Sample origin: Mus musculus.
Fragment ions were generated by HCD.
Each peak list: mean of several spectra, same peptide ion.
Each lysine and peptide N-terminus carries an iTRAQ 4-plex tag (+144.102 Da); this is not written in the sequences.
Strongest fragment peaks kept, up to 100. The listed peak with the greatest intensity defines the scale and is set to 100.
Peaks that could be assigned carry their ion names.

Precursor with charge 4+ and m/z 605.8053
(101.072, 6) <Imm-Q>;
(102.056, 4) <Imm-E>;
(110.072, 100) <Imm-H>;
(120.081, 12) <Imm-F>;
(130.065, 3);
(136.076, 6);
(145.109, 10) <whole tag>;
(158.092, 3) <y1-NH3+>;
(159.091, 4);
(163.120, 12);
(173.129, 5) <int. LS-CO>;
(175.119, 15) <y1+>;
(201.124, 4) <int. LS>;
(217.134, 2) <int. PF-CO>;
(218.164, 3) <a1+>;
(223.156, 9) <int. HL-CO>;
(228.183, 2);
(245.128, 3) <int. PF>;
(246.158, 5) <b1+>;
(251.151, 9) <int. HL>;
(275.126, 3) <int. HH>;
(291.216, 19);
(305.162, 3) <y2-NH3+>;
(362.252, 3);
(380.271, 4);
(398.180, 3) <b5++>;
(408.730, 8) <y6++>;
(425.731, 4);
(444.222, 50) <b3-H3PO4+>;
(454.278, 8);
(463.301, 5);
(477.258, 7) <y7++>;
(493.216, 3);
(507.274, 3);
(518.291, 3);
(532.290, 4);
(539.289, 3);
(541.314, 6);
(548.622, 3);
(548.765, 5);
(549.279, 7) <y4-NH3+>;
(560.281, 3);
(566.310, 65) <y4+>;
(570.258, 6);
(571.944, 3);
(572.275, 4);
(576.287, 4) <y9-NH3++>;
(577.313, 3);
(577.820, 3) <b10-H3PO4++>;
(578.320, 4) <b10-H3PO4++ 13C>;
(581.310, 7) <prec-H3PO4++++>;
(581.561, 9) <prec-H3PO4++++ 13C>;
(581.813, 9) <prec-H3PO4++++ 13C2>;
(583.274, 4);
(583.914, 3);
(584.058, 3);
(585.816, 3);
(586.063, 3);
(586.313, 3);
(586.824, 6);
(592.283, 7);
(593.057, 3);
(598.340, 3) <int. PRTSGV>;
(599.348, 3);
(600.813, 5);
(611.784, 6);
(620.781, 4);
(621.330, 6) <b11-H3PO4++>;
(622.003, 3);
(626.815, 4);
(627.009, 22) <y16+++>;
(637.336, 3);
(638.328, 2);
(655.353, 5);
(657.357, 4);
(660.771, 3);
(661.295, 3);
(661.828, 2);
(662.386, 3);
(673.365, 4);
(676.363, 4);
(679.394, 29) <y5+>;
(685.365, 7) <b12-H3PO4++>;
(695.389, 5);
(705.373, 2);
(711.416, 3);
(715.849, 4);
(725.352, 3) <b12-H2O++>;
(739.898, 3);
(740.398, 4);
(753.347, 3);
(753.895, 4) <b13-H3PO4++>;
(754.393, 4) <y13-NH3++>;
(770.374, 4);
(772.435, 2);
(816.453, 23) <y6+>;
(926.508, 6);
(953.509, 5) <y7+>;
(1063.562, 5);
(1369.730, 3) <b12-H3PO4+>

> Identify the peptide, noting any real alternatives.
TES(+79.97)PRTSGVLSQHHLPFFR 0.95

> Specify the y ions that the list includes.
y1, y4, y5, y6, y7 and y16.